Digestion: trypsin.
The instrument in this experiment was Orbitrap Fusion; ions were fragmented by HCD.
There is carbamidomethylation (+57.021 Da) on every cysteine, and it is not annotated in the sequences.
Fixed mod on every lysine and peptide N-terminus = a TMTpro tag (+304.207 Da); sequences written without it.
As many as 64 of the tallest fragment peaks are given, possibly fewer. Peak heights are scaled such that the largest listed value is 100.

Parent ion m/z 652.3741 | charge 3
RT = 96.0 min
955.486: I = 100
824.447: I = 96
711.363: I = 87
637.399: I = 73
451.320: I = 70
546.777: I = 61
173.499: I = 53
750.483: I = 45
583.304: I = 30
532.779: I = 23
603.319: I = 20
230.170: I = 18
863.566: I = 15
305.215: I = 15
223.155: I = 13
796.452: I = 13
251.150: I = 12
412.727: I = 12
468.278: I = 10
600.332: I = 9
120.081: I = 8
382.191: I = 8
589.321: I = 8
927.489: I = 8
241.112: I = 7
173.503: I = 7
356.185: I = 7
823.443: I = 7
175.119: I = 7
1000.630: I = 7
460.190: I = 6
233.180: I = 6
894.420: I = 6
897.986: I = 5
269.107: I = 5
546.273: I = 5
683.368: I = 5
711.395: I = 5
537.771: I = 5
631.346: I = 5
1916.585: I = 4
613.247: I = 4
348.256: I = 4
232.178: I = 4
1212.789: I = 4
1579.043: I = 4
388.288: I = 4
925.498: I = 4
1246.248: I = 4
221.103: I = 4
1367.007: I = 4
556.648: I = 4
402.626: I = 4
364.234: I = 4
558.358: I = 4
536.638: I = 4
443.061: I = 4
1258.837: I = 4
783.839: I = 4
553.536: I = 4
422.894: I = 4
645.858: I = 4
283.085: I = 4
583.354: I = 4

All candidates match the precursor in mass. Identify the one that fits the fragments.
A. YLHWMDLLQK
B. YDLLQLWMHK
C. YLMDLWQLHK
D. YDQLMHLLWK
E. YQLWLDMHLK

D
Matched fragment ions of the b and y series: 2 for A, 3 for B, 2 for C, 12 for D and 2 for E.

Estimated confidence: almost certain, 99%
Ions assigned:
internal-HL-CO 223.155
internal-MH-CO 241.112
internal-HL 251.150
internal-MH 269.107
tag ion 305.215
internal-HLL 364.234
internal-LMH 382.191
y1 451.320
b1 468.278
b6-H2O++ 537.771
b6++ 546.777
b2 583.304
b7++ 603.319
y2 637.399
a3 683.368
b3 711.363
y3 750.483
a4 796.452
b4 824.447
y4 863.566
a5 927.489
b5 955.486
y5 1000.630